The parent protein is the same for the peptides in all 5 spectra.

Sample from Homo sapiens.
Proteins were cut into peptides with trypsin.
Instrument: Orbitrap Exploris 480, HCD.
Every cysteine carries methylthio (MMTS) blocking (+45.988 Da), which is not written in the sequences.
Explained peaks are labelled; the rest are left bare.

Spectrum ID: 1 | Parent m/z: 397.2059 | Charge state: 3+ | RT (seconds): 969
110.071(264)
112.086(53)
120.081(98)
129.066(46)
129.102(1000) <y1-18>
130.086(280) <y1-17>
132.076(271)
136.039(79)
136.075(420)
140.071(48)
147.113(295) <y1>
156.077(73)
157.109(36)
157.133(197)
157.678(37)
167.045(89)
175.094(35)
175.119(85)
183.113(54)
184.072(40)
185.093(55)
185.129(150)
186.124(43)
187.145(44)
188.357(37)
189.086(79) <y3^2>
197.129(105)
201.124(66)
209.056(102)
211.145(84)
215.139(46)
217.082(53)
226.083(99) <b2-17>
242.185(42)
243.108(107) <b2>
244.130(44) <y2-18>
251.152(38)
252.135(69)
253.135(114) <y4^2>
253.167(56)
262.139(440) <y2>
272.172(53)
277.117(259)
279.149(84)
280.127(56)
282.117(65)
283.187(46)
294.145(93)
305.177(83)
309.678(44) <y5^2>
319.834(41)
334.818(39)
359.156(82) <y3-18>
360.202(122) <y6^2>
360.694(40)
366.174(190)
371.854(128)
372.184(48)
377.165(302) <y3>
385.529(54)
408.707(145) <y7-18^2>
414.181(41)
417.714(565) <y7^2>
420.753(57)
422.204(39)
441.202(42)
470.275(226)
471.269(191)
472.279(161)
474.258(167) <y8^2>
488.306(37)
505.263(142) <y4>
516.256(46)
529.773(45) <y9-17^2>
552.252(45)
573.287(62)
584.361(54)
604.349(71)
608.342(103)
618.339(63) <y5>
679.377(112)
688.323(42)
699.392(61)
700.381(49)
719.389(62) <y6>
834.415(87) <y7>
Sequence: NQIDTIKN(+0.98)DK (0.99)

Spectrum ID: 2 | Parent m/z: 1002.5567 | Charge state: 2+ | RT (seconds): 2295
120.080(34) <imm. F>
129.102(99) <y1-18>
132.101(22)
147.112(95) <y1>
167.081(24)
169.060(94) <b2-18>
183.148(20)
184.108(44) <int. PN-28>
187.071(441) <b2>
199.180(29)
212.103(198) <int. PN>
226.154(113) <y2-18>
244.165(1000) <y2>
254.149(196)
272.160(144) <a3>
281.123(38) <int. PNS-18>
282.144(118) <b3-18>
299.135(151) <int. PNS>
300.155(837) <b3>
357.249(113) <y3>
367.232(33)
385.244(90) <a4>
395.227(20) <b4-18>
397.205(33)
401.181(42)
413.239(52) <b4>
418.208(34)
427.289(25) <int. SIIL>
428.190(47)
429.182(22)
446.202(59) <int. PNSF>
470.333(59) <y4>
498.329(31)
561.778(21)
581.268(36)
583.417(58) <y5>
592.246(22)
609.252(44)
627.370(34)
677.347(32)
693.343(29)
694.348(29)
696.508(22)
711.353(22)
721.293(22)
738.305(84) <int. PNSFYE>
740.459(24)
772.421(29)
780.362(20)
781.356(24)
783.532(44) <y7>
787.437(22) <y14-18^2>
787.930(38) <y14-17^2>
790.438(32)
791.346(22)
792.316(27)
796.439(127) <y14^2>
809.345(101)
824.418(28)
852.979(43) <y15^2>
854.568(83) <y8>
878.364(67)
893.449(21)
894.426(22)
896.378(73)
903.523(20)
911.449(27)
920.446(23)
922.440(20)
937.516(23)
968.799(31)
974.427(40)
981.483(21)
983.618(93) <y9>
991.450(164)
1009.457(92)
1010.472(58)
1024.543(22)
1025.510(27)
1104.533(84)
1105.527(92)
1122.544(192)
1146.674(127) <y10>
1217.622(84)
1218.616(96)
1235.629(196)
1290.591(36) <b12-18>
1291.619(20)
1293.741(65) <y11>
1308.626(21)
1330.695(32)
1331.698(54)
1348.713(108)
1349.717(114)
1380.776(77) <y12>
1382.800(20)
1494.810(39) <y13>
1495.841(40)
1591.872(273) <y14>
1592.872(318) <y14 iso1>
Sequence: EGILPNSFYEASIILIPK (0.99)

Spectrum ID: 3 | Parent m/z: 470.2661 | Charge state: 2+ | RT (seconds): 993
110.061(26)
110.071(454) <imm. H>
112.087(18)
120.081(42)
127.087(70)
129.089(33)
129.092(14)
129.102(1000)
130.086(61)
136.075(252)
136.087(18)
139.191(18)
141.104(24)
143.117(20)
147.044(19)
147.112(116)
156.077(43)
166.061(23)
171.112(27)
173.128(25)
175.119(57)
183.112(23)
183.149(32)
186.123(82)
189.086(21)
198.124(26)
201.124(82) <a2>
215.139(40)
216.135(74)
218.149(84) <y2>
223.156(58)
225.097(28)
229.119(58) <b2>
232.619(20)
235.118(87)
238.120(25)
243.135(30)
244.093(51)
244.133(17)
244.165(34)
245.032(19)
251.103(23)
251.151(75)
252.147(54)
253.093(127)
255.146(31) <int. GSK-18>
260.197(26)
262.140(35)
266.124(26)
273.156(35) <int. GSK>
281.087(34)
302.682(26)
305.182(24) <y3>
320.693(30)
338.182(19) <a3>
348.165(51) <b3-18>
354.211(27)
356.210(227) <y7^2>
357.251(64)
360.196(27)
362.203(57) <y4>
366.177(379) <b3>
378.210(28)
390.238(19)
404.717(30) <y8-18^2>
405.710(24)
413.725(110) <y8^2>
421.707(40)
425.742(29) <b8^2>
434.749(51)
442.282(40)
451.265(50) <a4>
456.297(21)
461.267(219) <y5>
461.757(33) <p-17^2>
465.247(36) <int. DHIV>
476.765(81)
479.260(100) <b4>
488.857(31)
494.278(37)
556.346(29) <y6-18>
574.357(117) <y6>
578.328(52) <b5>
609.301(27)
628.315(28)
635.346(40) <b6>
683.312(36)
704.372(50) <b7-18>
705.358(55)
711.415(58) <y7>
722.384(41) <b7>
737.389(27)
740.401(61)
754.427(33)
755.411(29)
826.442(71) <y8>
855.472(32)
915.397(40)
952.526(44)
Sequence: IDHIVGSKA (0.99)

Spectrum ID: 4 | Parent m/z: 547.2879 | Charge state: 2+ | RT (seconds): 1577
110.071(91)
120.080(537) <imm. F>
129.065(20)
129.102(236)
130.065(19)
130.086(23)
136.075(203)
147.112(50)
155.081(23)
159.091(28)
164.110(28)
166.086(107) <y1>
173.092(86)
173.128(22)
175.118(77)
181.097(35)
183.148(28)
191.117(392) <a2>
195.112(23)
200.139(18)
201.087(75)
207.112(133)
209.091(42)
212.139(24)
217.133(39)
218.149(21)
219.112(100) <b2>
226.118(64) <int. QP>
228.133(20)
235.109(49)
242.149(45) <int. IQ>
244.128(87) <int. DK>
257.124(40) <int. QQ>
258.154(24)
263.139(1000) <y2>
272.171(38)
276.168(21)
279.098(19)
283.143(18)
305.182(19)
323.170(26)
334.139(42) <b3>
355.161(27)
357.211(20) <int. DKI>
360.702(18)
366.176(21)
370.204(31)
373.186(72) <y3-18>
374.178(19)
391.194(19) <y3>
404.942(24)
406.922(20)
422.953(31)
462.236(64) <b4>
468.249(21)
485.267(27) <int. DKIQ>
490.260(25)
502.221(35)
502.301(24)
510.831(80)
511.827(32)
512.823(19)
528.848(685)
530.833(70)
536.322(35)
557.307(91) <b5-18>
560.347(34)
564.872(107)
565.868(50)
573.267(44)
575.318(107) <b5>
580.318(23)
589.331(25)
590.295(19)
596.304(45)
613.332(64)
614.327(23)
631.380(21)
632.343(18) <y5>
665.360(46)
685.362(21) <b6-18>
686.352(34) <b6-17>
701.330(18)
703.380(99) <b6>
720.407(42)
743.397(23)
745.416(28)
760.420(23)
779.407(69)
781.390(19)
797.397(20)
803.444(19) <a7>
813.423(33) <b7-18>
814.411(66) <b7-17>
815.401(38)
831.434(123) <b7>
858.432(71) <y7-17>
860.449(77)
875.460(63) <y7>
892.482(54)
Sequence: AFDKIQQPF (0.99)

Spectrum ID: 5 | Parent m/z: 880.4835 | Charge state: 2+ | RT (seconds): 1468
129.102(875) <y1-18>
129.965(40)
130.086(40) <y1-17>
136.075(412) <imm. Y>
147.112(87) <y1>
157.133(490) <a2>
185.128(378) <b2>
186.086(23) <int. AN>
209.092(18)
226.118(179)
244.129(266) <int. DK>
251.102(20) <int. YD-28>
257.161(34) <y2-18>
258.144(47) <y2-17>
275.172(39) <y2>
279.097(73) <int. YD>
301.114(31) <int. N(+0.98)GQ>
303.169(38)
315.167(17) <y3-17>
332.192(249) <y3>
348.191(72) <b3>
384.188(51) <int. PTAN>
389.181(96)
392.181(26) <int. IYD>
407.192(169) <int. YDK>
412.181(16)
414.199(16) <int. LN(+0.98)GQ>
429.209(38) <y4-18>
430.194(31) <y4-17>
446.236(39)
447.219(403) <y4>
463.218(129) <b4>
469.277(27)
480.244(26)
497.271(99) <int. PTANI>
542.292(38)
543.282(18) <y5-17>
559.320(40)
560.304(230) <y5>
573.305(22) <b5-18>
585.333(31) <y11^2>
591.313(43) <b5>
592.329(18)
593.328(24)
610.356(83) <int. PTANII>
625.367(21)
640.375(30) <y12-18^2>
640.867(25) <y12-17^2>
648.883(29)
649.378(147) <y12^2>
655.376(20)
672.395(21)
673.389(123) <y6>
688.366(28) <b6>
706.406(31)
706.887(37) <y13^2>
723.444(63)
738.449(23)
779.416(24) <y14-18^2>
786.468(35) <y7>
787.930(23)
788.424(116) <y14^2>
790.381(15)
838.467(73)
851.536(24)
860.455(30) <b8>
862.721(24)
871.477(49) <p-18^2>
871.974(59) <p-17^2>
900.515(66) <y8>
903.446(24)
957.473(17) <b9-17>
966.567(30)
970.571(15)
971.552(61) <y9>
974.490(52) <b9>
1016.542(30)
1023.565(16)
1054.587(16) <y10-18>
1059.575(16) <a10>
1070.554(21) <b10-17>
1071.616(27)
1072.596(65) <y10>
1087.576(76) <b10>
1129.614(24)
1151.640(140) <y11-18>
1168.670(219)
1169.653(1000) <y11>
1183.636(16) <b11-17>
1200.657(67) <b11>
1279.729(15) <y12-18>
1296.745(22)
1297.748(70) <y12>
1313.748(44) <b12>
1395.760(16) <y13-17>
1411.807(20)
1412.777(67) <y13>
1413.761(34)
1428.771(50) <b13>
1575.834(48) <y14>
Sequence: AIYDKPTANIILN(+0.98)GQK (0.99)

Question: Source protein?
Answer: LINE-1 retrotransposable element ORF2 protein (O00370).

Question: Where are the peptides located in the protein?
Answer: IDHIVGSKA (204-212), NQIDTIKNDK (388-397), EGILPNSFYEASIILIPK (502-519), AFDKIQQPF (604-612), AIYDKPTANIILNGQK (632-647).

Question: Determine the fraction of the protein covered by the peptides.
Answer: The coverage comes to 62 of 1275 residues, or 5%.